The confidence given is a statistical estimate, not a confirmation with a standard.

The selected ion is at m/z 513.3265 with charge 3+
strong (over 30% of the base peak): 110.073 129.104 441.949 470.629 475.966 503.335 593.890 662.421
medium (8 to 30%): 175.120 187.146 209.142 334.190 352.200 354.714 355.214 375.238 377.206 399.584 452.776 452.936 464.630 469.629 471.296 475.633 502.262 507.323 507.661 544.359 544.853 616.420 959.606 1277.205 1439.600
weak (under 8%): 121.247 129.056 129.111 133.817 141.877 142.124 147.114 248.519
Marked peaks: imm. H = 110.073, y1-H2O = 129.104, y1 = 147.114, a2 = 187.146, b3-H2O = 334.190, b3 = 352.200, y12³⁺ = 441.949, b9-H2O²⁺ = 452.776, y13³⁺ = 475.633, y4 = 503.335, p-H2O³⁺ = 507.323, p-H2O³⁺+i = 507.661, y10²⁺ = 544.359, y11²⁺ = 593.890, y5 = 616.420, y12²⁺ = 662.421, y9 = 959.606
Peptide: LTHVKTGGKISLRK
ID confidence: 0.99
Calculated mass: 1536.9464 Da

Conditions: The origin of the sample is Homo sapiens. enzyme=trypsin. The technique used to fragment the peptides was HCD.